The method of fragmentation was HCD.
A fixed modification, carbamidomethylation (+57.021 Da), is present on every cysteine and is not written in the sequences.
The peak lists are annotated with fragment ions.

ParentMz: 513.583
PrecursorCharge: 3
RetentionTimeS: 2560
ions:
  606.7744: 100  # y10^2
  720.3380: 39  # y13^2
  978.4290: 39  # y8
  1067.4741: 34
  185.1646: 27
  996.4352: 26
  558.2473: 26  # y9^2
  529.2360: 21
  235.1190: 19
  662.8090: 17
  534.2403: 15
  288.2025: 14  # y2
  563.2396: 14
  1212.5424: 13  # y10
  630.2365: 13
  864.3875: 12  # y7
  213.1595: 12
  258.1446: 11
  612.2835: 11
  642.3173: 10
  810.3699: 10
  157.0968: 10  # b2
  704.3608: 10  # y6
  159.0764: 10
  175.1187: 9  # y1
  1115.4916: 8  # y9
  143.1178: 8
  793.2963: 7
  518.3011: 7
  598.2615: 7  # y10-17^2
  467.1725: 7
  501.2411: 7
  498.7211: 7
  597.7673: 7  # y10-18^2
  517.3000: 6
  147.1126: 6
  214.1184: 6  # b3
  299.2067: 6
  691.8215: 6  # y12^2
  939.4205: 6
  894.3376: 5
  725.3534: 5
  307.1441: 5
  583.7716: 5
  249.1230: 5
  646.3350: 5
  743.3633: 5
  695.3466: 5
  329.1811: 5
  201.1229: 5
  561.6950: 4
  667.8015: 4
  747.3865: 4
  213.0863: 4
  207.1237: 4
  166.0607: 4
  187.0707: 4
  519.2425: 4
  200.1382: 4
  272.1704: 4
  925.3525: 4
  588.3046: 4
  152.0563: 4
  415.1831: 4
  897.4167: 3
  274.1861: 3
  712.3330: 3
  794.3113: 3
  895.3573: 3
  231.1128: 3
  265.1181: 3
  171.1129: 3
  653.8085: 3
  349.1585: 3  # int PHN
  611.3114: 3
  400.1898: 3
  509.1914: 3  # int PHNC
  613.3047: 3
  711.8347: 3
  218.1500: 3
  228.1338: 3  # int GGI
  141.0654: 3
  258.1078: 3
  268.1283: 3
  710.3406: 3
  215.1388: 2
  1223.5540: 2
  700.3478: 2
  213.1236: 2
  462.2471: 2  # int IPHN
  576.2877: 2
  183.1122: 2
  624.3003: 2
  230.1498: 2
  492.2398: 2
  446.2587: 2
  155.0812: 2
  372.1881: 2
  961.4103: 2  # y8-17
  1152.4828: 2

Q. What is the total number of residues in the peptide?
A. 14 residues in total.

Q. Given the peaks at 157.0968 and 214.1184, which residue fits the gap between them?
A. The gap amounts to 57.0216; the matching residue is glycine (G) at residue mass 57.0215.

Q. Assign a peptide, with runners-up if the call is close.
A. VGGIPHNCGETELR [confident, 99%]

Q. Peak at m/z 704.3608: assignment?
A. The m/z 704.3608 peak is y6, meaning the last 6 residues (GETELR), charge 1+.

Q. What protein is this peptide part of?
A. DAZ-associated protein 1 (DAZAP1, Q96EP5), residues 117 to 130.

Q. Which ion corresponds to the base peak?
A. Identity of m/z 606.7744: y10^2 - the last 10 residues (PHNCGETELR), charge 2+.

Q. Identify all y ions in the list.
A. y1, y2, y6, y7, y8, y9, y10, y12 and y13.